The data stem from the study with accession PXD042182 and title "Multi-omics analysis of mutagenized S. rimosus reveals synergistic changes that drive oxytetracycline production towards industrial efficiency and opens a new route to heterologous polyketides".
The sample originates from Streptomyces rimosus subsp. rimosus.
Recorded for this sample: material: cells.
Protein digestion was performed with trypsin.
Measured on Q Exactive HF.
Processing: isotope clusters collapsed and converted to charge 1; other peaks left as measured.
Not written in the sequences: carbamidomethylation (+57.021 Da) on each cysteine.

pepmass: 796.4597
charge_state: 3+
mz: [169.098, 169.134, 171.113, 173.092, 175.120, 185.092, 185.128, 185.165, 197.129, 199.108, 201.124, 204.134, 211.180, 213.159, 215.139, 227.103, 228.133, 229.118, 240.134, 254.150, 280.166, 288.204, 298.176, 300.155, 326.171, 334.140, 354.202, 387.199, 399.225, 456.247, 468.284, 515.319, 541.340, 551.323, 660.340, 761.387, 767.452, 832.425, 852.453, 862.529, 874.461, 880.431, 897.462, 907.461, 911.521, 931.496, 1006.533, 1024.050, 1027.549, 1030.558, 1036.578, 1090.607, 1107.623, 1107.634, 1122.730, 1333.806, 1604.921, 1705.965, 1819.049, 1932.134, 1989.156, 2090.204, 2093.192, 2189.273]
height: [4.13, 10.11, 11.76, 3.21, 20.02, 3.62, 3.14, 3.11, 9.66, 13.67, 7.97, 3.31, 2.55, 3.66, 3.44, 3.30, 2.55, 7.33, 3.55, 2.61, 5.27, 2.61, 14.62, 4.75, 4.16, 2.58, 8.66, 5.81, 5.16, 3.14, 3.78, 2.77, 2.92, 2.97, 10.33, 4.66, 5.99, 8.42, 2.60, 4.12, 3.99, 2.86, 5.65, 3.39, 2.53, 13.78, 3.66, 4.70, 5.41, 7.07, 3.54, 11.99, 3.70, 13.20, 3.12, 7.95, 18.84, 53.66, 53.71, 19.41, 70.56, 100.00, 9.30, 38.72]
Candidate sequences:
1) TPVTGLLTAAELLPPGRPSELVR, probability 99%
Mods: none
Molecular formula: C107H183N29O32
Share of listed intensity explained: 74%
Bond coverage: 10 of 22
From protein: histidine kinase (cseC1, A0ABY3Z0S9)
Protein positions: 227-249
Ions assigned: internal PV-28 at 169.13, a2 at 171.11, internal TA at 173.09, y1 at 175.12, internal PS at 185.09, internal LV-28 at 185.17, internal PV at 197.13, b2 at 199.11, internal VT at 201.12, internal LV at 213.16, internal LT at 215.14, b3-18 at 280.17, b3 at 298.18, b4 at 399.23, b5 at 456.25, internal PVTGL at 468.28, b6-18 at 551.32, b11-18 at 1036.58, y10-17 at 1090.61, y10 at 1107.62, y12 at 1333.81, y15 at 1604.92, y16 at 1705.97, y17 at 1819.05, y18 at 1932.13, y19 at 1989.16, y20 at 2090.20, y21 at 2189.27